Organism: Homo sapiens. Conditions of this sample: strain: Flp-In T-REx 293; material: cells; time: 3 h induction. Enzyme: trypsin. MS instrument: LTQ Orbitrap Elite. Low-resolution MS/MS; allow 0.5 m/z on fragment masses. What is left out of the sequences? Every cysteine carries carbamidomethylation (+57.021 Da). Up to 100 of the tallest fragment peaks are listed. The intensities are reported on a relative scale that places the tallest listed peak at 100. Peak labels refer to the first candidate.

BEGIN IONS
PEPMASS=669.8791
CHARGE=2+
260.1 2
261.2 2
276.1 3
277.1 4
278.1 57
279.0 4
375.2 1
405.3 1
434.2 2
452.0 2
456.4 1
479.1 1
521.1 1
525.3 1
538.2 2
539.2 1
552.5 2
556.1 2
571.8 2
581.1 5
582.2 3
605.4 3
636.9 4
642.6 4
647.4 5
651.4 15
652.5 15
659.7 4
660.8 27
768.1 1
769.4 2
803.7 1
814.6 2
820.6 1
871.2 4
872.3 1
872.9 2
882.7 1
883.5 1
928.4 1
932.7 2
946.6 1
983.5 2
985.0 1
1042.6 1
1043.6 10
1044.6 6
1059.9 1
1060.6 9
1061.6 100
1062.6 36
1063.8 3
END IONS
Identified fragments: 278.1 is y2 +PR(+6.02), 605.4 is y10²⁺, 814.6 is b7, 1061.6 is b9 +K(+4.03)D, 261.2 is y2-NH3, 1043.6 is b9-H2O, 660.8 is precursor-H2O²⁺, 1062.6 is b9 iso1
Putative peptide: ELLTLDEK(+4.03)DPR(+6.02) (0.99)
PTMs: a SILAC label on K8 and a heavy SILAC label on R11 | Molecular formula: C51[13C]6H93[2H]4N15O21 | Theoretical neutral mass: 1337.7436 Da | Precursor mass error: +0.0 ppm | Intensity explained: 65% | Bond coverage: 3 of 10 | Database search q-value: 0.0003 | Taxon: Homo sapiens